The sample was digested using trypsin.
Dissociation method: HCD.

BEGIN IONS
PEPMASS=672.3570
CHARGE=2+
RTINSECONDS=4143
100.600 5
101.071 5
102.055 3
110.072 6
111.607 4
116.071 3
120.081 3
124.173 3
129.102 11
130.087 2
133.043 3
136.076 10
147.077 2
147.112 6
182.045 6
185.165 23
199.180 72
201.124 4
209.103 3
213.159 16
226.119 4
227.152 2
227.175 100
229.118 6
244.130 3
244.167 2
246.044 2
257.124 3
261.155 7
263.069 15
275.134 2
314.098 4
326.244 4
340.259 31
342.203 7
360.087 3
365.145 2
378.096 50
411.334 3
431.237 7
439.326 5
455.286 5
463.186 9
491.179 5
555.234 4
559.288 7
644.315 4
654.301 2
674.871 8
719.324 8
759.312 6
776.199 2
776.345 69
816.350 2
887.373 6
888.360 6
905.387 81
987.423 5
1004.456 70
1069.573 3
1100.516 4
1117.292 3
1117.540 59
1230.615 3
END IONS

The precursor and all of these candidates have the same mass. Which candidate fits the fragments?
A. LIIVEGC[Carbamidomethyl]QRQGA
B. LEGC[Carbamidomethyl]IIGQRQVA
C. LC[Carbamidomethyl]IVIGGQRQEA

A fits best. The b and y ions that match come to 14 for A, 1 for B and 1 for C.

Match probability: 0.99
Peaks accounted for: 101.071 (imm. Q) | 102.055 (imm. E) | 133.043 (imm. C(cam)) | 147.077 (y(2)) | 185.165 (internal-IV-CO) | 199.180 (a(2)) | 201.124 (internal-VE-CO) | 213.159 (internal-IV) | 227.175 (b(2)) | 229.118 (internal-VE) | 257.124 (y(3)-H2O) | 275.134 (y(3)) | 326.244 (internal-IIV) | 340.259 (b(3)) | 342.203 (internal-IVE) | 411.334 (a(4)) | 431.237 (y(4)) | 439.326 (b(4)) | 455.286 (internal-IIVE) | 559.288 (y(5)) | 719.324 (y(6)) | 759.312 (y(7)-NH3) | 776.345 (y(7)) | 887.373 (y(8)-H2O) | 888.360 (y(8)-NH3) | 905.387 (y(8)) | 987.423 (y(9)-NH3) | 1004.456 (y(9)) | 1069.573 (b(9)) | 1100.516 (y(10)-NH3) | 1117.540 (y(10)) | 1230.615 (y(11))